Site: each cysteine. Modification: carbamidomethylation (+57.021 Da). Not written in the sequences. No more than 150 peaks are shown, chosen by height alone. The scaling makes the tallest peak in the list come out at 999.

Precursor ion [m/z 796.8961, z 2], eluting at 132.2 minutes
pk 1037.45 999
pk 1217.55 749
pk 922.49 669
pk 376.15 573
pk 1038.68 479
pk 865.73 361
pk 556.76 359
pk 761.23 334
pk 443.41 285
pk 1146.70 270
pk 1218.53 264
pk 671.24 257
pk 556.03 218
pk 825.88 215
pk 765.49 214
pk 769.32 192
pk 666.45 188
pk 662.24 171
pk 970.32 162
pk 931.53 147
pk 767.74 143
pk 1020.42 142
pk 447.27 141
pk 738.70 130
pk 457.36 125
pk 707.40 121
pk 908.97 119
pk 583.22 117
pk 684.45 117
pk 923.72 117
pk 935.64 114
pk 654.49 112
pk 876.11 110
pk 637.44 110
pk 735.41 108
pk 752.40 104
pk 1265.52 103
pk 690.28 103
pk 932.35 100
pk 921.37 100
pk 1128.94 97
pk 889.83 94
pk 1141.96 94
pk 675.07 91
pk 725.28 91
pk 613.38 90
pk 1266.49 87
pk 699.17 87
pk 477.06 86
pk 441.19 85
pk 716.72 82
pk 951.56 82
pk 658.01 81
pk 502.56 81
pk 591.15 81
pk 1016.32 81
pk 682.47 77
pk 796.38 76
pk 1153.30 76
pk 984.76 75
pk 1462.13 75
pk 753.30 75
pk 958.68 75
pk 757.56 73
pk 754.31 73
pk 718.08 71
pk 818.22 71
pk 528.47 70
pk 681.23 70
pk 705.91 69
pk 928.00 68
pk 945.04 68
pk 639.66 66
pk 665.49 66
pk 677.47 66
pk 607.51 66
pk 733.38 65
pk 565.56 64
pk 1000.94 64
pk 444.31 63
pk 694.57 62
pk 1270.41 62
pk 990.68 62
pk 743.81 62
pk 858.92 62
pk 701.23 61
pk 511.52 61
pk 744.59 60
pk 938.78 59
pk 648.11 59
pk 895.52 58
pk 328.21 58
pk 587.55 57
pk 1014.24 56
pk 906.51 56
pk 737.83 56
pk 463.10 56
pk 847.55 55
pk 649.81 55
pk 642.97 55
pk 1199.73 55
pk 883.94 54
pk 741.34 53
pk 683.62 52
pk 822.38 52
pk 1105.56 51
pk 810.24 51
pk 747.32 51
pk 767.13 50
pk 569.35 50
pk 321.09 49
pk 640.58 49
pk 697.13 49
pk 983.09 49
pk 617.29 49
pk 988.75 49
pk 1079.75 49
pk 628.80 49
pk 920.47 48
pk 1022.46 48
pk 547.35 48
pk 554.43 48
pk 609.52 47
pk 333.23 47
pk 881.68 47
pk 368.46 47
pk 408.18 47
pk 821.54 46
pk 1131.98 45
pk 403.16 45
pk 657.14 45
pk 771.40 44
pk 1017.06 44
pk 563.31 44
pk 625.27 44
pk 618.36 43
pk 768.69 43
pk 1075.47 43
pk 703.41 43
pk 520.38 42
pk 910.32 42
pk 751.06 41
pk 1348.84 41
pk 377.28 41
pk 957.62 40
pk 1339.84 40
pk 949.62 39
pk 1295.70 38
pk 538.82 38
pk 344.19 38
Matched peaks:
  376.15 y3
  447.27 y4
  662.24 y7
  922.49 y9
  1037.45 y10
  1265.52 y12
  328.21 b3
  443.41 b4
  671.24 b6
  931.53 b8
  1075.47 b10
  1146.70 b11
  1217.55 b12
  970.32 b9-18
  377.28 y3 iso1
  444.31 b4 iso1
  932.35 b8 iso1
  1218.53 b12 iso1
  1266.49 y12 iso1
Call: DVIDLDPYGSAAPFL
Estimated probability: 0.99
Calculated mass: 1591.7770 Da; Precursor mass error: +0.4 ppm; Explained intensity: 32%; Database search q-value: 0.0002; Protein: tRNA (guanine(26)-N(2))-dimethyltransferase (trm1, Q9P804)

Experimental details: Taxonomy: Schizosaccharomyces pombe OY26. The sample: strain: oy26; material: whole cell lysate; extract: in-gel digest with AspN. The peptides come from proteins digested with Asp-N. For these measurements the instrument was LTQ Orbitrap Elite and fragmentation was done by CID. Expect fragment mass errors of up to 0.5 m/z.